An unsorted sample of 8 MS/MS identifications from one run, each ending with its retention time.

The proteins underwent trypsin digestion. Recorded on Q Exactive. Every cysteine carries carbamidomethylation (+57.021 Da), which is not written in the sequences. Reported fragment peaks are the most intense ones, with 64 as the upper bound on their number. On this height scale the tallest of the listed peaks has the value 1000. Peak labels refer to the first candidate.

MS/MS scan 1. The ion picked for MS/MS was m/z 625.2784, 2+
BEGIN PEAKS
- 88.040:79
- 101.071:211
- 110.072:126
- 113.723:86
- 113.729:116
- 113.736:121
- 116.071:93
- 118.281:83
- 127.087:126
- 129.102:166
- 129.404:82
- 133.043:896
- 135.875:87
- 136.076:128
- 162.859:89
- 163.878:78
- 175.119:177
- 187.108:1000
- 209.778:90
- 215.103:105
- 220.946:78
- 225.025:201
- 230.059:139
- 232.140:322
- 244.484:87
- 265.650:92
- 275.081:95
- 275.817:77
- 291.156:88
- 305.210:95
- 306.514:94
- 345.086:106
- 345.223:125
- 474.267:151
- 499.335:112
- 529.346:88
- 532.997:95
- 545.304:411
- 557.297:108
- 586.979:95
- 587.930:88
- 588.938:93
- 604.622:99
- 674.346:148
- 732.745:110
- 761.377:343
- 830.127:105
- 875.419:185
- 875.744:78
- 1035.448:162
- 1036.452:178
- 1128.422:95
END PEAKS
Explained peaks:
* 175.12 = y1 +R
* 232.14 = y2 +G
* 345.22 = y3 +L
* 474.27 = y4 +E
* 545.30 = y5 +A
* 674.35 = y6 +E
* 761.38 = y7 +S
* 875.42 = y8 +N
* 1035.45 = y9 +C
* 215.10 = b2 +DV
* 88.04 = a1
* 187.11 = a2
* 133.04 = C(cam) immonium
* 1036.45 = y9 isotope
Suggested sequence: DVCNSEAELGR - very strong, 99%
Retention time: 38.0 min

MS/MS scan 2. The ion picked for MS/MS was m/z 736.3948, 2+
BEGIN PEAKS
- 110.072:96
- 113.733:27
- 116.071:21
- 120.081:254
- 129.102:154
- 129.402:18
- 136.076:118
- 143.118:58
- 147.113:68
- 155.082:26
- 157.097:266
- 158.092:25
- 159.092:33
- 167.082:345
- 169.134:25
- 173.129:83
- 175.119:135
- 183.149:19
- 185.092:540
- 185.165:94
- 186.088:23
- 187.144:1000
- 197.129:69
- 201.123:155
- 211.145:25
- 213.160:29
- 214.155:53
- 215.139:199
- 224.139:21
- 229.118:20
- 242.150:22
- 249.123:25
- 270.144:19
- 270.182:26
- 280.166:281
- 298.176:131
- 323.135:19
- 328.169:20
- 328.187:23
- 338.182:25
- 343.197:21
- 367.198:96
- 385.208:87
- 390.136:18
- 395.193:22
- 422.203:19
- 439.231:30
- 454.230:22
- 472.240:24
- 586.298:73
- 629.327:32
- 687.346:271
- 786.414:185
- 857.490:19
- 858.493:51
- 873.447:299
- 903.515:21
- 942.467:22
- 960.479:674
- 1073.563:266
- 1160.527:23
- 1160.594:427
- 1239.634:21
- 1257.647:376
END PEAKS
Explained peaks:
* 175.12 = y1 +R
* 338.18 = y2 +Y
* 439.23 = y3 +T
* 586.30 = y4 +F
* 687.35 = y5 +T
* 786.41 = y6 +V
* 873.45 = y7 +S
* 960.48 = y8 +S
* 1073.56 = y9 +L
* 1160.59 = y10 +S
* 1257.65 = y11 +P
* 629.33 = y11++
* 215.14 = b2 +TL
* 158.09 = y1-NH3
* 422.20 = y3-NH3
* 942.47 = y8-H2O
* 1239.63 = y11-H2O
* 197.13 = b2-H2O
* 187.14 = a2
* 157.10 = internal-PS-CO
* 167.08 = internal-PS-H2O
* 173.13 = internal-SL-CO
* 183.15 = internal-LP-CO
* 185.09 = internal-PS
* 201.12 = internal-SL
* 211.15 = internal-LP
* 249.12 = internal-TF
* 280.17 = internal-LPS-H2O
* 298.18 = internal-LPS
* 385.21 = internal-PSLS
* 472.24 = internal-PSLSS
* 120.08 = F immonium
* 136.08 = Y immonium
Suggested sequence: TLPSLSSVTFTYR - very strong, 99%
Retention time: 80.1 min

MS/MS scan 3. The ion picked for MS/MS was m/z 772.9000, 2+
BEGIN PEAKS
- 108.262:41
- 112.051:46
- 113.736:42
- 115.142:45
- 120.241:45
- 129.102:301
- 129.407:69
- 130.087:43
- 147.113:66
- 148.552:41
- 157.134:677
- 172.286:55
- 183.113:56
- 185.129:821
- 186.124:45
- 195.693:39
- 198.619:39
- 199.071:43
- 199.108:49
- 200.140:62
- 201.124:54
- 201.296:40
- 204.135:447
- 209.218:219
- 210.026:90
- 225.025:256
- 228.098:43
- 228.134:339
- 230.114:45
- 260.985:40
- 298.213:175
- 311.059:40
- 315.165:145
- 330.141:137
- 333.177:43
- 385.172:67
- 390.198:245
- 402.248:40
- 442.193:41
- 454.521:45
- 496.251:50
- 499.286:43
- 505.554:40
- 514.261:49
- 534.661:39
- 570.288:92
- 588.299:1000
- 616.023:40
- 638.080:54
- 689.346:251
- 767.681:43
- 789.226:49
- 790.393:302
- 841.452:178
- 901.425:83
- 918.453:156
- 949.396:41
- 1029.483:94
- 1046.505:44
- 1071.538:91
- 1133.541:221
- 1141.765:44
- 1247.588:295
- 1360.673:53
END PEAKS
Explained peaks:
* 147.11 = y1 +K
* 204.14 = y2 +G
* 333.18 = y3 +E
* 390.20 = y4 +G
* 588.30 = y6 +PT
* 689.35 = y7 +T
* 790.39 = y8 +T
* 918.45 = y9 +Q
* 1046.51 = y10 +Q
* 1133.54 = y11 +S
* 1247.59 = y12 +N
* 1360.67 = y13 +L
* 185.13 = b2 +AI
* 298.21 = b3 +L
* 499.29 = b5 +NS
* 129.10 = y1-H2O
* 130.09 = y1-NH3
* 186.12 = y2-H2O
* 315.17 = y3-H2O
* 570.29 = y6-H2O
* 901.43 = y9-NH3
* 1029.48 = y10-NH3
* 157.13 = a2
* 199.11 = internal-TP
* 200.14 = internal-LN-CO
* 228.13 = internal-LN
* 230.11 = internal-QT
* 330.14 = internal-NSQ
* 385.17 = internal-PTGE
* 442.19 = internal-PTGEG
Suggested sequence: AILNSQQTTPTGEGK - very strong, 99%
Retention time: 37.8 min

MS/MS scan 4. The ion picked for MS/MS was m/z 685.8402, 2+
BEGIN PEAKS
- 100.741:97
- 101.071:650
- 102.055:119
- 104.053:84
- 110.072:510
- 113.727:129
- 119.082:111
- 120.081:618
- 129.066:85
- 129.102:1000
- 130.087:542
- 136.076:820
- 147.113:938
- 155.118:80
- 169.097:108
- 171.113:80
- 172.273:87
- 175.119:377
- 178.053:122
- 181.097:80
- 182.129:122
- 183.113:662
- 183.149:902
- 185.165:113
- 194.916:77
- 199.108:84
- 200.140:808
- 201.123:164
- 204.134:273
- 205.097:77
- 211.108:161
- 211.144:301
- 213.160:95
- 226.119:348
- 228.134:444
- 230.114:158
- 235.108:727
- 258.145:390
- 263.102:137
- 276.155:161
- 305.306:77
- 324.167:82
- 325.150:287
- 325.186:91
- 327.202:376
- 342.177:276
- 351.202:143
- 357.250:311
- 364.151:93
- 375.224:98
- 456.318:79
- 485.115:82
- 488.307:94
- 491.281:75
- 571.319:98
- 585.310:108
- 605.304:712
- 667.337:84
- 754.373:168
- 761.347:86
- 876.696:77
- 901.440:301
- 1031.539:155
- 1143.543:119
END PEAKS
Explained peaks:
* 147.11 = y1 +K
* 204.13 = y2 +G
* 351.20 = y3 +F
* 667.34 = y6 +TQS
* 754.37 = y7 +S
* 901.44 = y8 +F
* 1143.54 = y10 +NQ
* 228.13 = b2 +QV
* 342.18 = b3 +N
* 129.10 = y1-H2O
* 130.09 = y1-NH3
* 211.11 = b2-NH3
* 324.17 = b3-H2O
* 325.15 = b3-NH3
* 101.07 = a1
* 200.14 = a2
* 120.08 = F immonium
Suggested sequence: QVNQFSTQSFGK - very strong, 99%
Retention time: 50.0 min

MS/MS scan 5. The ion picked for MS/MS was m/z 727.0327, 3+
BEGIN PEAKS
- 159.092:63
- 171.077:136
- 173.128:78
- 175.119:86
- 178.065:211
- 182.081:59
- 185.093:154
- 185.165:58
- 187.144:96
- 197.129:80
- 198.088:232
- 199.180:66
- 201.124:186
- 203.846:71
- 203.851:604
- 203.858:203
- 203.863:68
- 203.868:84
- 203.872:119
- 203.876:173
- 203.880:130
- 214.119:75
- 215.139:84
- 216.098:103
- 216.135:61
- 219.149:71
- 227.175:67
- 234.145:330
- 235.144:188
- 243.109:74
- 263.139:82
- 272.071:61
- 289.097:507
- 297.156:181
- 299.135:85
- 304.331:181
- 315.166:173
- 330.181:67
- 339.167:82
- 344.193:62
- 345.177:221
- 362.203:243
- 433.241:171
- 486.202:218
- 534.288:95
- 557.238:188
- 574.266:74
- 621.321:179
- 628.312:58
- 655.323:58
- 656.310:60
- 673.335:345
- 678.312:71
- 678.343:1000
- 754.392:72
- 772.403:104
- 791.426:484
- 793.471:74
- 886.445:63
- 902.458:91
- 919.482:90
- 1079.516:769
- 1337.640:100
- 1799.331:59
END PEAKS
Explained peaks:
* 234.15 = y2 +SK
* 362.20 = y3 +Q
* 433.24 = y4 +A
* 534.29 = y5 +T
* 621.32 = y6 +S
* 678.34 = y7 +G
* 791.43 = y8 +L
* 919.48 = y9 +Q
* 1079.52 = y10 +C
* 243.11 = b2 +QN
* 574.27 = b5 +IM[Oxidation]A
* 673.34 = b6 +V
* 772.40 = b7 +V
* 886.45 = b8 +N
* 216.14 = y2-H2O
* 344.19 = y3-H2O
* 345.18 = y3-NH3
* 902.46 = y9-NH3
* 339.17 = b3-NH3
* 486.20 = b4-NH3
* 557.24 = b5-NH3
* 655.32 = b6-H2O
* 656.31 = b6-NH3
* 754.39 = b7-H2O
* 187.14 = internal-TI-CO
* 197.13 = internal-TI-H2O
* 198.09 = internal-NT-H2O
* 214.12 = internal-VN
* 215.14 = internal-TI
* 216.10 = internal-NT
* 289.10 = internal-CQ
* 297.16 = internal-VNT-H2O
* 315.17 = internal-VNT
Suggested sequence: QNIM[Oxidation]AVVNTICQLGSTAQSK - very strong, 99%
Retention time: 84.2 min

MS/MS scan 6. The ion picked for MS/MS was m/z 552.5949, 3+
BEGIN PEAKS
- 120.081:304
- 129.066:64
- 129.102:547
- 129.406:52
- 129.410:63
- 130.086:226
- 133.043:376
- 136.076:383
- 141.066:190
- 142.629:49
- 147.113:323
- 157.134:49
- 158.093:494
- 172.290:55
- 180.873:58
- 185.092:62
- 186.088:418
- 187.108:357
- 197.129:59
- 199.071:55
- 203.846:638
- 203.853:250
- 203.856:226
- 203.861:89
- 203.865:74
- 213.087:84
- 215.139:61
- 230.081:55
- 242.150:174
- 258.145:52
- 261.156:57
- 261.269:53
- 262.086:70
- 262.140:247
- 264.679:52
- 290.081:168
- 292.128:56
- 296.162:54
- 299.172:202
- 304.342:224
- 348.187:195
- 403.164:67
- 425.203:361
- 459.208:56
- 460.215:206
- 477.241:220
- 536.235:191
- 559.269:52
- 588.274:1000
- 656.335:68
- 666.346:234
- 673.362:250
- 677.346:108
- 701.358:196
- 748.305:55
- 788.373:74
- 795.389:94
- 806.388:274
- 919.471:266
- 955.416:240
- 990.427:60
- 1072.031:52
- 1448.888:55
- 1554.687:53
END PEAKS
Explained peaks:
* 147.11 = y1 +K
* 262.14 = y2 +D
* 425.20 = y3 +Y
* 666.35 = y5 +LQ
* 795.39 = y6 +E
* 955.42 = y7 +C
* 460.22 = b4
* 588.27 = b5 +Q
* 701.36 = b6 +I
* 990.43 = b8 +CE
* 129.10 = y1-H2O
* 130.09 = y1-NH3
* 536.24 = y4-NH3
* 673.36 = a6
* 403.16 = internal-ICE
* 133.04 = C(cam) immonium
* 136.08 = Y immonium
Suggested sequence: TRDSQICELQYDK - very strong, 99%
Probably mixed in: NALETDLSNK [z=2] - b2 186.09, y2 261.16, b3 299.17, y3 348.19, y6 677.35, y7 806.39, y8 919.47
Retention time: 43.8 min

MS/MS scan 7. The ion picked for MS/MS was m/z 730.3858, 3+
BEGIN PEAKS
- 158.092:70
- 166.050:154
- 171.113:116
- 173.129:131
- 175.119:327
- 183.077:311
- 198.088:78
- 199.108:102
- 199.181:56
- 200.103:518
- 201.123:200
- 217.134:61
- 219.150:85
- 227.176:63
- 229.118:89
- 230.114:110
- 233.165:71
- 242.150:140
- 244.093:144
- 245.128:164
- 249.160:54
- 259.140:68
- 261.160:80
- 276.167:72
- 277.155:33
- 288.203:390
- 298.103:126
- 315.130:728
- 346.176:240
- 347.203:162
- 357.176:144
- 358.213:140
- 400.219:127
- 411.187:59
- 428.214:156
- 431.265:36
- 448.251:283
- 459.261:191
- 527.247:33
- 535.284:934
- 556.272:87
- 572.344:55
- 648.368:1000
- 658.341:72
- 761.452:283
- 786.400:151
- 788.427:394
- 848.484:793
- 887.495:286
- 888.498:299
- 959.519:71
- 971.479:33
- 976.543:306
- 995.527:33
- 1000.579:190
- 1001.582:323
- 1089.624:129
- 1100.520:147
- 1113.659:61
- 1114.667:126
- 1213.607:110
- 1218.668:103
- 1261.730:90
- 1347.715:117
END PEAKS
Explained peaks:
* 175.12 = y1 +R
* 276.17 = y2 +T
* 347.20 = y3 +A
* 448.25 = y4 +T
* 535.28 = y5 +S
* 648.37 = y6 +L
* 761.45 = y7 +L
* 848.48 = y8 +S
* 976.54 = y9 +Q
* 1089.62 = y10 +L
* 1218.67 = y11 +E
* 1347.72 = y12 +E
* 995.53 = y18++
* 200.10 = b2 +AQ
* 315.13 = b3 +D
* 428.21 = b4 +L
* 556.27 = b5 +Q
* 971.48 = b9
* 1100.52 = b10 +E
* 1213.61 = b11 +L
* 158.09 = y1-NH3
* 259.14 = y2-NH3
* 959.52 = y9-NH3
* 183.08 = b2-NH3
* 298.10 = b3-NH3
* 411.19 = b4-NH3
* 400.22 = a4
* 173.13 = internal-SL-CO
* 199.18 = internal-LL-CO
* 201.12 = internal-SL
* 227.18 = internal-LL
* 229.12 = internal-DL
* 242.15 = internal-LQ
* 244.09 = internal-QD
* 357.18 = internal-QDL
Suggested sequence: AQDLQGTKEELQSLLSTATR - very strong, 99%
Retention time: 86.4 min

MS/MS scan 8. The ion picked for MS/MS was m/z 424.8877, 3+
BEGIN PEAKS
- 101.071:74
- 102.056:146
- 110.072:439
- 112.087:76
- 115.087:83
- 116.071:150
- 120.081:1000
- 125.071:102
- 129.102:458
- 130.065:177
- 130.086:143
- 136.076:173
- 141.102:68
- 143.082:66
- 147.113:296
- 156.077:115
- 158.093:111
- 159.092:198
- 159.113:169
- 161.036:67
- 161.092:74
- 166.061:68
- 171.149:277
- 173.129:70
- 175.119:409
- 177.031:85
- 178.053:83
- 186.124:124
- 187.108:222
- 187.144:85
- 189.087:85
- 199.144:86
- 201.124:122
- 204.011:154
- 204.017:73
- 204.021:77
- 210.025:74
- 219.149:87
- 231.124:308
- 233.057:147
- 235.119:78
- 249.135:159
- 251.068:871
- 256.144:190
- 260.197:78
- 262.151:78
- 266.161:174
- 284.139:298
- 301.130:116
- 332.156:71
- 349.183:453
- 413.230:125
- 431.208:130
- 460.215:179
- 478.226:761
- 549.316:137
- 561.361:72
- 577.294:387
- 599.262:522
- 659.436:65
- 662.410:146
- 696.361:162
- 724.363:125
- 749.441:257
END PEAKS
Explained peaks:
* 175.12 = y1 +R
* 262.15 = y2 +S
* 349.18 = y3 +S
* 478.23 = y4 +E
* 577.29 = y5 +V
* 724.36 = y6 +F
* 266.16 = b2 +KH
* 696.36 = b5 +PWF
* 158.09 = y1-NH3
* 332.16 = y3-NH3
* 460.22 = y4-H2O
* 249.14 = b2-NH3
* 125.07 = b2-NH3++
* 431.21 = internal-PWF
* 102.06 = E immonium
* 110.07 = H immonium
* 112.09 = R-NH3 immonium
* 120.08 = F immonium
* 159.09 = W immonium
Suggested sequence: KHPWFVESSR - very strong, 99%
Retention time: 42.0 min